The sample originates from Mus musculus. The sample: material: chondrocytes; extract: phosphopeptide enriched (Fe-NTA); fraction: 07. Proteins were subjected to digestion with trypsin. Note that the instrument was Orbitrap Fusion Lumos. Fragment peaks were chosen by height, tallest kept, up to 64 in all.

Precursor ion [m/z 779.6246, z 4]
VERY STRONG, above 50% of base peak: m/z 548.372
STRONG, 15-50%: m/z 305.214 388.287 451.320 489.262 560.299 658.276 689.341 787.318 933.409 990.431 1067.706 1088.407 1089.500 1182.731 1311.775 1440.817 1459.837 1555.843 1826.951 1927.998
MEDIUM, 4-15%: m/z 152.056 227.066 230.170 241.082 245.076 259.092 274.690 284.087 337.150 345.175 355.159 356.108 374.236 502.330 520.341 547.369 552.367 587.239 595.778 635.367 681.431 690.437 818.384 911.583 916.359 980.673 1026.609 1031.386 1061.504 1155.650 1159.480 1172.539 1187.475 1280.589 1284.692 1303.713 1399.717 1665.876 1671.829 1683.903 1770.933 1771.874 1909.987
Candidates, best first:
1) (+304.21)-S(+79.97)DAEEDGVTGSQDEEDSK(+304.21)PK(+304.21)	confident
Mods: a TMTpro tag on the N-terminus, phosphorylation on S1, a TMTpro tag on K18 and a TMTpro tag on K20 | Elemental formula: C107[13C]21H207N26[15N]6O54P | Theoretical neutral mass: 3114.4700 Da | Error: -0.2 ppm | Bonds covered: 17 of 19 | Taxon: Mus musculus | Measured neutral mass: 3114.469 Da
Annotated peaks: 451.320 -> y1; 548.372 -> y2; 274.690 -> y2^2; 980.673 -> y3; 1067.706 -> y4; 1182.731 -> y5; 1311.775 -> y6; 1440.817 -> y7; 1555.843 -> y8; 1683.903 -> y9; 1770.933 -> y10; 587.239 -> b2; 658.276 -> b3; 787.318 -> b4; 916.359 -> b5; 1031.386 -> b6; 1088.407 -> b7; 1187.475 -> b8; 489.262 -> b2-H3PO4; 560.299 -> b3-H3PO4; 689.341 -> b4-H3PO4; 818.384 -> b5-H3PO4; 933.409 -> b6-H3PO4; 990.431 -> b7-H3PO4; 1089.500 -> b8-H3PO4; 1159.480 -> a8; 227.066 -> int. ED-H2O; 241.082 -> int. EE-H2O; 245.076 -> int. ED; 259.092 -> int. EE; 345.175 -> int. VTGS; 502.330 -> int. SK(+304.21)-H2O; 520.341 -> int. SK(+304.21); 635.367 -> int. DSK(+304.21); 305.214 -> cleaved tag